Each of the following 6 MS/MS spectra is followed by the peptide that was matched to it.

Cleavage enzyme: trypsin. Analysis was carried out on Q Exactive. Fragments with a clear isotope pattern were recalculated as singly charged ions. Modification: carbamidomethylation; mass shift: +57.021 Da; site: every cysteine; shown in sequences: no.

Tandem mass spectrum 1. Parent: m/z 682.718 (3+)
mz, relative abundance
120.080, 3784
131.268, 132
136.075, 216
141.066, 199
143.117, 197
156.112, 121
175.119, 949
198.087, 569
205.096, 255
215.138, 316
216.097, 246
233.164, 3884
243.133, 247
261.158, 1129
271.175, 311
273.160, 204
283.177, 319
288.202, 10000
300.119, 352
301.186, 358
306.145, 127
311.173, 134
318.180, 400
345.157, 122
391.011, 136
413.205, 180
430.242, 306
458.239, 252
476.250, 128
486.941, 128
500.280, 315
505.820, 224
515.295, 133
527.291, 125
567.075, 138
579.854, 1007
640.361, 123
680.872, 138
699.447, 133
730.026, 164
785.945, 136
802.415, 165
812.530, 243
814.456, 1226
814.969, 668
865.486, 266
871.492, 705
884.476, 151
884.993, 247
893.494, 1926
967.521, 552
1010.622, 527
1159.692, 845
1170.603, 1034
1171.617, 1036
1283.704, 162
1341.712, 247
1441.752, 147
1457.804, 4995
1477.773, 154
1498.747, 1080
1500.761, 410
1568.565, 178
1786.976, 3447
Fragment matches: {"y_1": 175.119, "y_2": 288.202, "y_4": 500.280, "y_9(2+)": 579.854, "y_11(2+)": 680.872, "y_12": 1457.804, "y_13(2+)": 785.945, "y_14(2+)": 814.456, "y_16(2+)": 893.494, "b_2": 261.158, "b_3": 318.180, "b_5": 476.250, "y_2-NH3": 271.175, "y_6-NH3": 802.415, "y_16-H2O(2+)": 884.476, "y_16-NH3(2+)": 884.993, "b_5-H2O": 458.239, "a_2": 233.164, "int(GTG-H2O)": 198.087, "int(FG)": 205.096, "int(GTG)": 216.097, "int(PSD)": 300.119, "int(FGT)": 306.145, "imm F": 120.080, "imm Y": 136.075}
Best candidate: IFGTGLPSDLLLYRPDLR
Confidence: near certain
Modifications: none | Backbone bonds with an ion: 10 of 17 | Observed mass: 2045.132 Da

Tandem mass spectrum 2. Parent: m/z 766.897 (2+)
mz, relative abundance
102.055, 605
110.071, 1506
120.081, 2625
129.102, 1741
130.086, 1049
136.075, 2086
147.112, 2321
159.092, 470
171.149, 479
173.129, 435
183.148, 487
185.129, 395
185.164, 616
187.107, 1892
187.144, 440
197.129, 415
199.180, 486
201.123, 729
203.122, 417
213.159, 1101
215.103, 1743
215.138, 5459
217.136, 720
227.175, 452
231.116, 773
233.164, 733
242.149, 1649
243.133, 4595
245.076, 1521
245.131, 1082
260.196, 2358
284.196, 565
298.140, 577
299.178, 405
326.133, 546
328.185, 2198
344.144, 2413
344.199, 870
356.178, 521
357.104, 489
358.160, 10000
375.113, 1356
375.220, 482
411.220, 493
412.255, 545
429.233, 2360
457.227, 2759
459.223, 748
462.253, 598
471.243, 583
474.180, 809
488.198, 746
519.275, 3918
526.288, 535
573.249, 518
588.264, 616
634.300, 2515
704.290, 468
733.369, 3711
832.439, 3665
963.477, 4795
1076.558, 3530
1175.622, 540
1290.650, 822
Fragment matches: {"y_1": 147.112, "y_2": 260.196, "y_3": 375.220, "y_4": 462.253, "y_5": 519.275, "y_6": 634.300, "y_7": 733.369, "y_8": 832.439, "y_9": 963.477, "y_10": 1076.558, "y_11": 1175.622, "y_12": 1290.650, "b_2": 243.133, "b_3": 358.160, "b_4": 457.227, "y_1-H2O": 129.102, "y_1-NH3": 130.086, "a_2": 215.138, "a_4": 429.233, "int(VL-CO)": 185.164, "int(DV-CO)": 187.107, "int(MV-CO)": 203.122, "int(VL)": 213.159, "int(DV)": 215.103, "int(LM-CO)": 217.136, "int(MV)": 231.116, "int(ED)": 245.076, "int(LM)": 245.131, "int(EDV-H2O)": 326.133, "int(DVL)": 328.185, "int(EDV)": 344.144, "int(VLM)": 344.199, "int(DGSD)": 375.113, "int(DVLM)": 459.223, "imm E": 102.055}
Best candidate: IEDVLMVVDGSDIK
Confidence: near certain
Modifications: none | Backbone bonds with an ion: 12 of 13 | Observed mass: 1531.779 Da

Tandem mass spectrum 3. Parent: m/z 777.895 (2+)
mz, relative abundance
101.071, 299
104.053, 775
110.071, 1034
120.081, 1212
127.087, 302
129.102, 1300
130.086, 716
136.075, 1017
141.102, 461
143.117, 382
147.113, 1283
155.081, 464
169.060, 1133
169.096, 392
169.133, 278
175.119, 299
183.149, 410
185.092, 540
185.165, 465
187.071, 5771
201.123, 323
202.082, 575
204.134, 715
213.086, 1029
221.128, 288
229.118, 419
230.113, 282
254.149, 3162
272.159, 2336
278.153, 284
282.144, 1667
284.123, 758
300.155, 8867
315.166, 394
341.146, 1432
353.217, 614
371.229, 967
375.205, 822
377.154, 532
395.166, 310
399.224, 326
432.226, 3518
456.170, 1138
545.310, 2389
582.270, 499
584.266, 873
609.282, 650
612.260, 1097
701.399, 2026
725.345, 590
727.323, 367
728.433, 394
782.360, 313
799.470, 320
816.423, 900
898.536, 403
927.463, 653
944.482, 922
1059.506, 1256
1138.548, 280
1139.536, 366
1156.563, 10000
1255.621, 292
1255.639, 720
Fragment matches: {"y_1": 147.113, "y_2": 278.153, "y_3": 375.205, "y_4": 432.226, "y_5": 545.310, "y_7": 701.399, "y_8": 816.423, "y_9": 944.482, "y_10": 1059.506, "y_11": 1156.563, "y_12": 1255.639, "b_2": 187.071, "b_3": 300.155, "b_4": 399.224, "y_1-H2O": 129.102, "y_1-NH3": 130.086, "y_9-NH3": 927.463, "y_11-H2O": 1138.548, "y_11-NH3": 1139.536, "b_2-H2O": 169.060, "b_3-H2O": 282.144, "a_3": 272.159, "a_4": 371.229, "int(GP-CO)": 127.087, "int(GP)": 155.081, "int(PD-CO)": 185.092, "int(PD)": 213.086, "int(PDQ)": 341.146, "int(PDQD)": 456.170, "int(PDQDGV)": 612.260, "imm Q": 101.071, "imm M": 104.053}
Best candidate: EGIVPDQDGVIGPMK
Confidence: near certain
Modifications: none | Backbone bonds with an ion: 12 of 14 | Observed mass: 1553.775 Da

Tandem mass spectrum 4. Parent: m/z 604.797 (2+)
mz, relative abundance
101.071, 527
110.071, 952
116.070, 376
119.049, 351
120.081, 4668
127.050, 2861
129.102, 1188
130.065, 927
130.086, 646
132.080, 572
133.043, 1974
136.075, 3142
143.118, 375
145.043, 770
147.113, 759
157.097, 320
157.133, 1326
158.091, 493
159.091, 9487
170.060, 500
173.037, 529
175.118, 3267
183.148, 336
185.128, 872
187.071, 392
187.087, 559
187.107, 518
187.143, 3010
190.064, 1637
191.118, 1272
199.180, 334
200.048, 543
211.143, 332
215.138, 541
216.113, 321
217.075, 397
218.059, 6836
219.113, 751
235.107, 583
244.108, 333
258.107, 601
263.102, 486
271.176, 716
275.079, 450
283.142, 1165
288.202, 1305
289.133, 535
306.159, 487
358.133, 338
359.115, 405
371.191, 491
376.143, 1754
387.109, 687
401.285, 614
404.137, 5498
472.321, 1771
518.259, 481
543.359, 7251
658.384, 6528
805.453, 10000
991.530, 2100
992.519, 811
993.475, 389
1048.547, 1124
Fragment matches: {"y_1": 175.118, "y_2": 288.202, "y_3": 401.285, "y_4": 472.321, "y_5": 543.359, "y_6": 658.384, "y_7": 805.453, "y_8": 991.530, "y_9": 1048.547, "b_2": 218.059, "b_3": 404.137, "y_1-NH3": 158.091, "y_2-NH3": 271.176, "b_2-H2O": 200.048, "a_1": 133.043, "a_2": 190.064, "a_3": 376.143, "int(AI-CO)": 157.133, "int(AI)": 185.128, "int(DA)": 187.071, "int(GW-CO)": 216.113, "int(FD-CO)": 235.107, "int(GW)": 244.108, "int(DAA)": 258.107, "int(FD)": 263.102, "int(DAAI)": 371.191, "imm F": 120.081, "imm W": 159.091}
Best candidate: CGWFDAAILR
Confidence: near certain
Modifications: only the fixed ones | Backbone bonds with an ion: 9 of 9 | Observed mass: 1207.579 Da

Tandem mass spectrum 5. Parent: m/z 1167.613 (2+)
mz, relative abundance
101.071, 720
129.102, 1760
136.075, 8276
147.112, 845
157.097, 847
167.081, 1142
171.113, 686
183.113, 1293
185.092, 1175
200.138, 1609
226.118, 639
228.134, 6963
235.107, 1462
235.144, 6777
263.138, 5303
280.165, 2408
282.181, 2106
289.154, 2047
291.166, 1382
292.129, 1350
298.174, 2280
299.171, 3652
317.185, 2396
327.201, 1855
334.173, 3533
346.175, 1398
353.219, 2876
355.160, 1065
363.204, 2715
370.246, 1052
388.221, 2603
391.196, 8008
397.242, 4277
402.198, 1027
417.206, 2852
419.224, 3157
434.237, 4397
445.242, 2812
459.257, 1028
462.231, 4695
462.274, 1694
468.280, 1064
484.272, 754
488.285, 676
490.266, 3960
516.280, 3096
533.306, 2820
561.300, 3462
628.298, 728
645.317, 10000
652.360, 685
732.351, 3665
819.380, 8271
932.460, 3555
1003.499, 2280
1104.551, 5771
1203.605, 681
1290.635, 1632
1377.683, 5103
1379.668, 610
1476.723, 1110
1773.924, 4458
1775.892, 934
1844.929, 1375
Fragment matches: {"y_1": 147.112, "y_3": 291.166, "y_4": 419.224, "y_6": 645.317, "y_7": 732.351, "y_8": 819.380, "y_9": 932.460, "y_10": 1003.499, "y_11": 1104.551, "y_12": 1203.605, "y_13": 1290.635, "y_14": 1377.683, "y_18": 1773.924, "b_2": 263.138, "b_3": 334.173, "b_4": 391.196, "b_5": 490.266, "b_6": 561.300, "y_1-H2O": 129.102, "y_4-NH3": 402.198, "y_6-NH3": 628.298, "a_2": 235.144, "a_4": 363.204, "a_6": 533.306, "int(GV)": 157.097, "int(PS-H2O)": 167.081, "int(VA)": 171.113, "int(PS)": 185.092, "int(VAG)": 228.134, "int(PSL-H2O)": 280.165, "int(PSL)": 298.174, "int(AGVA)": 299.171, "int(VAGV)": 327.201, "int(PEQ)": 355.160, "int(PSLV)": 397.242, "int(PSLVS)": 484.272, "imm Q": 101.071, "imm Y": 136.075}
Best candidate: YVAGVAPSLVSSVTAISSPEQGSK
Confidence: near certain
Modifications: none | Backbone bonds with an ion: 17 of 23 | Observed mass: 2333.211 Da

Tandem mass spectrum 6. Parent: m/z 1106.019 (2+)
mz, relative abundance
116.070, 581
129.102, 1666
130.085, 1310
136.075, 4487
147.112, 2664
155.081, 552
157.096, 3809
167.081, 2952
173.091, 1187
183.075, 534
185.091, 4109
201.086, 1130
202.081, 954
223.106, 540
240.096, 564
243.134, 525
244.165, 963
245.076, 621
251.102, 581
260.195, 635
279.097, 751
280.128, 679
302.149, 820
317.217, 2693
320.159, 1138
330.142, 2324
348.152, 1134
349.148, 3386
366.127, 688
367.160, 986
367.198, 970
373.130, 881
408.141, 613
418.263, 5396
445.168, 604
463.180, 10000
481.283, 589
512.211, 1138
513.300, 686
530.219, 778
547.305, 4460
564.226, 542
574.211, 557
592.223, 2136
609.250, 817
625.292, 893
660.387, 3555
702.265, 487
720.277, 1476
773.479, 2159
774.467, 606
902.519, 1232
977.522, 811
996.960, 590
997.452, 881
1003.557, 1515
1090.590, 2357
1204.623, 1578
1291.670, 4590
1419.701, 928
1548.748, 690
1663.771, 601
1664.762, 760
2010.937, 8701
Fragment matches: {"y_1": 147.112, "y_2": 260.195, "y_3": 317.217, "y_4": 418.263, "y_5": 547.305, "y_6": 660.387, "y_7": 773.479, "y_8": 902.519, "y_9": 1003.557, "y_10": 1090.590, "y_11": 1204.623, "y_12": 1291.670, "y_14": 1548.748, "y_15": 1663.771, "y_18": 2010.937, "b_2": 201.086, "y_1-H2O": 129.102, "y_1-NH3": 130.085, "y_18-H2O(2+)": 996.960, "y_18-NH3(2+)": 997.452, "b_2-H2O": 183.075, "b_3-H2O": 280.128, "b_4-H2O": 367.160, "b_5-H2O": 530.219, "a_2": 173.091, "int(PS-CO)": 157.096, "int(PS-H2O)": 167.081, "int(PS)": 185.091, "int(SN)": 202.081, "int(SY-CO)": 223.106, "int(EL)": 243.134, "int(DE)": 245.076, "int(SY)": 251.102, "int(YD)": 279.097, "int(PSY-H2O)": 330.142, "int(PSY)": 348.152, "int(SYD)": 366.127, "int(DEQ)": 373.130, "int(PSYD)": 463.180, "int(PSYDE)": 592.223, "int(PSYDEQ)": 720.277, "imm Y": 136.075, "y_15 iso1": 1664.762}
Best candidate: EAPSYDEQSNSTELLETGIK
Confidence: near certain
Modifications: none | Backbone bonds with an ion: 15 of 19 | Observed mass: 2210.023 Da